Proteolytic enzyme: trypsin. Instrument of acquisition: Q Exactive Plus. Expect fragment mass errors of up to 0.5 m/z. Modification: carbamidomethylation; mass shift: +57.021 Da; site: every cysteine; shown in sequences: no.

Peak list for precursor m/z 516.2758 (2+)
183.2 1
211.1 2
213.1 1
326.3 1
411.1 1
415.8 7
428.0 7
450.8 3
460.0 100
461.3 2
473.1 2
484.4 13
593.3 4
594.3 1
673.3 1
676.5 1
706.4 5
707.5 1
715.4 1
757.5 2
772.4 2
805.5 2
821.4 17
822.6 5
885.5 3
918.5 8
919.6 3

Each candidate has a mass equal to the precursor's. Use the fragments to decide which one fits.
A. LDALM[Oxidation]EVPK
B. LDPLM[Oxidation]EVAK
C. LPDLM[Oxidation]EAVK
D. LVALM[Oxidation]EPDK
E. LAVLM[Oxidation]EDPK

LPDLM[Oxidation]EAVK, listed as C. The matched b and y ions number 3 for A, 7 for B, 10 for C, 5 for D and 4 for E.

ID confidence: almost certain, 99%
Identified fragments: 460.0 [y(8)^2], 821.4 [y(7)], 918.5 [y(8)], 706.4 [y(6)], 822.6 [y(7) 13C], 593.3 [y(5)], 450.8 [y(8)-H2O^2], 919.6 [y(8) 13C], 885.5 [b(8)], 707.5 [y(6) 13C], 594.3 [y(5) 13C]